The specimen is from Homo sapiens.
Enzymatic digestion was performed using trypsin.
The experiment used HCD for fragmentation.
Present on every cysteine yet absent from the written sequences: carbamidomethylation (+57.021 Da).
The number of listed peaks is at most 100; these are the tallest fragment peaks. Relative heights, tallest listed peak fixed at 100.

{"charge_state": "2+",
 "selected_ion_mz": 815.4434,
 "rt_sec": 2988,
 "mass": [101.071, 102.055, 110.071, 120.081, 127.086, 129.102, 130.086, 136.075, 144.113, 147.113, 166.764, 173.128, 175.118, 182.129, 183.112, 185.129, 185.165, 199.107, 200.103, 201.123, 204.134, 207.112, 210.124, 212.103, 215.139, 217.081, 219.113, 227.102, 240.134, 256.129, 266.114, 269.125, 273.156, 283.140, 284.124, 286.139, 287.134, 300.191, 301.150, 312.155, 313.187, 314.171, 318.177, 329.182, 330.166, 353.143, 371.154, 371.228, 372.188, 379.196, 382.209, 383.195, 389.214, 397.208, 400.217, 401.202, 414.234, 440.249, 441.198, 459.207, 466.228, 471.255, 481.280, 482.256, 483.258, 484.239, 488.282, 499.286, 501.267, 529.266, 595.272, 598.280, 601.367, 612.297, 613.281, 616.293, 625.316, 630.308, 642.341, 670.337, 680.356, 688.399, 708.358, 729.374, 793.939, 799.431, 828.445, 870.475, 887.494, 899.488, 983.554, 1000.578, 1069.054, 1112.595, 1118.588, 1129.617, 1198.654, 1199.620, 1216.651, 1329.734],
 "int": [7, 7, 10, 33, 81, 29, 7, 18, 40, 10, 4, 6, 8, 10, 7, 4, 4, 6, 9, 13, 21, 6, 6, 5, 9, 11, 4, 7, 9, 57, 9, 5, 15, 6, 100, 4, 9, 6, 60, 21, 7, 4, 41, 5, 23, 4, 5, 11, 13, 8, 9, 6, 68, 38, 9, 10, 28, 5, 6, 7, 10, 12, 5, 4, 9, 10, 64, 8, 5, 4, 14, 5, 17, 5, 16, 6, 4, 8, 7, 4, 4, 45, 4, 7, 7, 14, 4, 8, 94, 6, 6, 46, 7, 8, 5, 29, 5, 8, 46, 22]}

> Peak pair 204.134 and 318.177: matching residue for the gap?
The peaks are 114.043 apart, matching asparagine (N) with residue mass 114.043.

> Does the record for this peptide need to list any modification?
Yes, this peptide has carbamylation on the N-terminus.

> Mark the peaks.
y1 147.113; y2 204.134; y3 318.177; y4 389.214; y5 488.282; y6 601.367; y7 688.399; y9 887.494; y10 1000.578; y11 1129.617; y12 1216.651; y13 1329.734; b2 301.150; b3 414.234; b4 501.267; b5 630.308; y1-H2O 129.102; y1-NH3 130.086; y4-NH3 372.188; y5-NH3 471.255; y8-NH3 799.431; y8-NH3++ 400.217; y9-NH3 870.475; y10-NH3 983.554; y11-NH3 1112.595; y12-NH3 1199.620; b2-H2O 283.140; b2-NH3 284.124; b3-NH3 397.208; b4-H2O 483.258; b4-NH3 484.239; b5-H2O 612.297; b5-NH3 613.281; a1 144.113; a2 273.156; int LS-CO 173.128; int LS-H2O 183.112; int IA 185.129; int AQ 200.103; int LS 201.123; int SE 217.081; int AQS-H2O 269.125; int AQS 287.134; int SIV 300.191; int ELS-H2O 312.155; int IAQ 313.187; int EIA 314.171; int QSI 329.182; int ELS 330.166; int SIVA 371.228; int SEIA 401.202; int ELSE 459.207; immonium Q 101.071; immonium E 102.055

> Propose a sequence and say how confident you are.
[Carbamyl]-KELSEIAQSIVANGK (probable, 95%)

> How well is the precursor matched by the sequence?
Calculated m/z: 815.4440; error: -0.7 ppm.

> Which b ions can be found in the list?
b2, b3, b4 and b5.

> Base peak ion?
m/z 284.124 is labelled b2-NH3, which refers to the first 2 residues (KE), charge 1+ after loss of ammonia.